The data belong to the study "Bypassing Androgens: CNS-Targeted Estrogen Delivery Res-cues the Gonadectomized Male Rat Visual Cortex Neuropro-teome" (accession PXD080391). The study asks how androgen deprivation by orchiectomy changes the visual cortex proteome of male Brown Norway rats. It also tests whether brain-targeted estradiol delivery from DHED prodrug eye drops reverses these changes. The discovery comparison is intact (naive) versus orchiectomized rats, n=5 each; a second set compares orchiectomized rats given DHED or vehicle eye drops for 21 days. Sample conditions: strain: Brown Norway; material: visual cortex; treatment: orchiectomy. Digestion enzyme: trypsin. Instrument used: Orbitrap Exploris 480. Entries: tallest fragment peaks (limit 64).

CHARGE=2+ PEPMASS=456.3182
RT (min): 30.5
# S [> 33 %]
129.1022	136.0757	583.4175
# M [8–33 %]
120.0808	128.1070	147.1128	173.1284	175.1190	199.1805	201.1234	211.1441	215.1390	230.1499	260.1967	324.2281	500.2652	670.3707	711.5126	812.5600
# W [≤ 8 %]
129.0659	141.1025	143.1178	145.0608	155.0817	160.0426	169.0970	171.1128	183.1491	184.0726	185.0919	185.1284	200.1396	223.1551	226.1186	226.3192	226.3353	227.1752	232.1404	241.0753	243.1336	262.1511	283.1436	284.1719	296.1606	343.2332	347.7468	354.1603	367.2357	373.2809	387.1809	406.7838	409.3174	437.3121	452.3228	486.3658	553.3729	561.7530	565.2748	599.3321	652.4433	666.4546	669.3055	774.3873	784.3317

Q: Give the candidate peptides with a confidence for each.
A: VTKPLLLK
Confidence: high, 99%

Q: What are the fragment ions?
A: 129.1022 is y_1-H2O+, 583.4175 is y_5+, 147.1128 is y_1+, 324.2281 is int. PLL, 711.5126 is y_6+, 812.5600 is y_7+, 173.1284 is a_2+, 201.1234 is b_2+, 260.1967 is y_2+, 437.3121 is int. PLLL, 373.2809 is y_3+, 406.7838 is y_7++, 452.3228 is int. KPLL, 652.4433 is b_6+, 347.7468 is y_6-NH3++, 486.3658 is y_4+

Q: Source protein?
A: Copine-6 (Cpne6, A6KH05), residues 123 to 130.

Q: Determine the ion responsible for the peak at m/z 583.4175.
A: m/z 583.4175 is due to y_5+, that is, the last 5 residues (PLLLK), charge 1+.

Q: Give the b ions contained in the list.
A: b2 and b6.